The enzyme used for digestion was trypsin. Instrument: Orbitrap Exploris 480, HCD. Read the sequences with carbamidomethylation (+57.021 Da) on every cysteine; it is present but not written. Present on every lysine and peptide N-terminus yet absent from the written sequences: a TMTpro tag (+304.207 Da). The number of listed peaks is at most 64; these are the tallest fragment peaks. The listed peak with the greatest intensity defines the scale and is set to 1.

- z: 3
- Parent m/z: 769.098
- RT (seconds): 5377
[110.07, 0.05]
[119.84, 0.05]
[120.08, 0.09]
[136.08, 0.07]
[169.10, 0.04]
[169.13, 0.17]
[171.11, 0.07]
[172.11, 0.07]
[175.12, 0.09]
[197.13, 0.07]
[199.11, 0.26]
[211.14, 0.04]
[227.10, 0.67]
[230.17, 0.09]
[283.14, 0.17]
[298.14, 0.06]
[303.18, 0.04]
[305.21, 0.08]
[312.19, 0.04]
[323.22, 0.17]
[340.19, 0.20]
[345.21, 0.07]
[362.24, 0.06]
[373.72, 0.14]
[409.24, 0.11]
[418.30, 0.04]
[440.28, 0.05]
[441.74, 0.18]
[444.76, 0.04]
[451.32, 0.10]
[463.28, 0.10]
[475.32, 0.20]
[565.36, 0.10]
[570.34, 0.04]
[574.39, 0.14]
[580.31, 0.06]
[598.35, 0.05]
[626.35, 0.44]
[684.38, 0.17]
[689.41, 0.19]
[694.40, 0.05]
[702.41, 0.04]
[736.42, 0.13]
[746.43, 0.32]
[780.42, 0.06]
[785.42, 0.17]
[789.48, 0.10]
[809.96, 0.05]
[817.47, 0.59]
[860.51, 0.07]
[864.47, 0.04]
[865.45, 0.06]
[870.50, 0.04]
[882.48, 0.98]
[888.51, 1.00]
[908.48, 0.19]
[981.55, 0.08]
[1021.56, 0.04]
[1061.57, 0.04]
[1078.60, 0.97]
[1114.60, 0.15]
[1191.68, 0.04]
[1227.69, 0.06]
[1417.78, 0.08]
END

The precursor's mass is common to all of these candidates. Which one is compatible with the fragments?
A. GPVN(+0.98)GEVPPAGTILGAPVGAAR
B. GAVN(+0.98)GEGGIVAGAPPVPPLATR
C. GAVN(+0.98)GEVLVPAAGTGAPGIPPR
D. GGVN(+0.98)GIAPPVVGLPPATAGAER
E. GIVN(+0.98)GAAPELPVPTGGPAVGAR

Choice E (GIVN(+0.98)GAAPELPVPTGGPAVGAR). Matches among the b and y ions: 3 for A, 2 for B, 2 for C, 2 for D and 20 for E.

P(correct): 99%
Fragment assignments:
175.12	y1
303.18	y3
570.34	y6
684.38	y8
785.42	y9
882.48	y10
441.74	y10^2+
981.55	y11
1078.60	y12
1191.68	y13
1417.78	y15
362.24	b1
475.32	b2
574.39	b3
689.41	b4
746.43	b5
817.47	b6
888.51	b7
1114.60	b9
1227.69	b10
864.47	y10-H2O
865.45	y10-NH3
1061.57	y12-NH3
870.50	b7-H2O
789.48	a6
860.51	a7
169.10	int AP
169.13	int PV-CO
171.11	int AV
197.13	int PV
199.11	int PT
211.14	int LP
227.10	int PE
283.14	int GGPA
298.14	int APE
340.19	int PEL
305.21	cleaved tag